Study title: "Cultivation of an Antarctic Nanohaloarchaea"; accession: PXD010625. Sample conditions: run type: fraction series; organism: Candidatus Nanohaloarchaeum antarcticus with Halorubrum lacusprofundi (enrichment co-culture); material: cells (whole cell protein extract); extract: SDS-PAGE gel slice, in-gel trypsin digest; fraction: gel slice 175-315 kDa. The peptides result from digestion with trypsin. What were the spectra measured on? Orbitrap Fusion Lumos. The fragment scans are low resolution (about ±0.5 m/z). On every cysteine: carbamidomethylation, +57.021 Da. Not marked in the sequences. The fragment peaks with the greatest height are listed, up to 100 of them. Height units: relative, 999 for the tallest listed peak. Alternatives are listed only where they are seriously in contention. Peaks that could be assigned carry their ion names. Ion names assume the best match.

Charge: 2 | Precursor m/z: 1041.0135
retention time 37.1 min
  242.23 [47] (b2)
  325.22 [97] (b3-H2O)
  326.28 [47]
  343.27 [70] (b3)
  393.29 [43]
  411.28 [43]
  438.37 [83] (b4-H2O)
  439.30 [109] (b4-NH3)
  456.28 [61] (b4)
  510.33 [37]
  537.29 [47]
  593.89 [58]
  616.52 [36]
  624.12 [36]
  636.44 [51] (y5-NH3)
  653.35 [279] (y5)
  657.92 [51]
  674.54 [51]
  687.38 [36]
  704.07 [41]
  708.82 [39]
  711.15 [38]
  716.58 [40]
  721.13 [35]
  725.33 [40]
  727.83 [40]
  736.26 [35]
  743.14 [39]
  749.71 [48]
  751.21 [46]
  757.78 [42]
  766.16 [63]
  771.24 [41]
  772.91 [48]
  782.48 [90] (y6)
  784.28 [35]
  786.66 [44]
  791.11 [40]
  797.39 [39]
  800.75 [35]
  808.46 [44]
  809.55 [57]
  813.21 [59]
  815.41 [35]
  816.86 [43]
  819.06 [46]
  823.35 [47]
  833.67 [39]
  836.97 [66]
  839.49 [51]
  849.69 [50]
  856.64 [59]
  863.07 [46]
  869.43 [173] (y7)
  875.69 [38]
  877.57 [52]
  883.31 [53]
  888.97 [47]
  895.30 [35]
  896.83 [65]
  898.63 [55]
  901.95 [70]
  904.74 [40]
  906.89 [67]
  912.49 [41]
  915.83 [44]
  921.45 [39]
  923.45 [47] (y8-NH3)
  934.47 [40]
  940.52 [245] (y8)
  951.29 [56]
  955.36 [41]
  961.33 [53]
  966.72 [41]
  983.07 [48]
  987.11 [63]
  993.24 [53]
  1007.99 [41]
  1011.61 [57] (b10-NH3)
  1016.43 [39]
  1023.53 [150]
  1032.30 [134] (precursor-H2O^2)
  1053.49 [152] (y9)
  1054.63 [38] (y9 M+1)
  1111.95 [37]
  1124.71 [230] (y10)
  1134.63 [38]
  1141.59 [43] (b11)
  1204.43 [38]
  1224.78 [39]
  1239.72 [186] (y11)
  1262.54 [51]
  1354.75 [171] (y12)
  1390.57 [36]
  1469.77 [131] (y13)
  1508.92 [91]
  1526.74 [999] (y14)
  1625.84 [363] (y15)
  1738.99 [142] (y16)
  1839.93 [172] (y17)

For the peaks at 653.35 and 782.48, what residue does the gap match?
The residue matching the gap of 129.13 is glutamate (E), residue mass 129.04.

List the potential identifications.
- QLTLVGDDDALASEPFYAR [98%]

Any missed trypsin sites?
None present.

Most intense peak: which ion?
m/z 1526.74, ion y14, the last 14 residues (GDDDALASEPFYAR), charge 1+.

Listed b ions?
b2, b3, b4 and b11.

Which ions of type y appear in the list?
y5, y6, y7, y8, y9, y10, y11, y12, y13, y14, y15, y16 and y17.